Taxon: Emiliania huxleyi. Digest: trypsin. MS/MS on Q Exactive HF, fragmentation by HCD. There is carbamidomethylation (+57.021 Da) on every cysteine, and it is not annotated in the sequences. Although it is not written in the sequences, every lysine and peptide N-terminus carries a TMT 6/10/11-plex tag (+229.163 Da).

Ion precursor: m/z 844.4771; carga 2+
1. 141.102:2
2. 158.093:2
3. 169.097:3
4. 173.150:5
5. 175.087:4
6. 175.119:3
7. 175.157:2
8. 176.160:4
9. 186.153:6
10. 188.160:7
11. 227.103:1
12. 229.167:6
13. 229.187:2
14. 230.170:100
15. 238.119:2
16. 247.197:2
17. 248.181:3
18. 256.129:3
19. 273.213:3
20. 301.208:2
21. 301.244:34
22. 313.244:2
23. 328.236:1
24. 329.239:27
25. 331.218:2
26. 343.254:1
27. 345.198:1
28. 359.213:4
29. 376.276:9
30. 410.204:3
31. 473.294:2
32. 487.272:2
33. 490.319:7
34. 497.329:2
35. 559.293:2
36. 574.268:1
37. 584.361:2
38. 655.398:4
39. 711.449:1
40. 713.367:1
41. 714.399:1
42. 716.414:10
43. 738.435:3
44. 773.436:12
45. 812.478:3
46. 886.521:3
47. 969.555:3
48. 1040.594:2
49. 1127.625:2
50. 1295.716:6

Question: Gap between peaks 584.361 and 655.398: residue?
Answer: For a gap of 71.037, the match is alanine (A), with residue mass 71.037.

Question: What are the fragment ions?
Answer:
y1 376.276
y2 490.319
y4 716.414
y5 773.436
y6 886.521
b1 329.239
b3 497.329
b4 584.361
b5 655.398
y2-NH3 473.294
y7-CH4SO 969.555
y8-CH4SO 1040.594
y9-CH4SO 1127.625
y11-CH4SO 1295.716
b6-CH4SO 738.435
a1 301.244
parent-CH4SO++ 812.478
internal PAS-H2O 238.119
internal PAS 256.129
intact tag 230.170

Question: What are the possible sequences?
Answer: {"VPASAM[Oxidation]LGPENK": "99%"}

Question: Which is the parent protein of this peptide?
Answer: Long-chain specific acyl-CoA dehydrogenase (EMIHUDRAFT_360281, R1CPW4), residues 227 to 238; the same sequence is also encoded elsewhere (other genes: 1).

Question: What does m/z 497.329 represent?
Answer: mz=497.329; ion=b3; description=the first 3 residues (VPA), charge 1+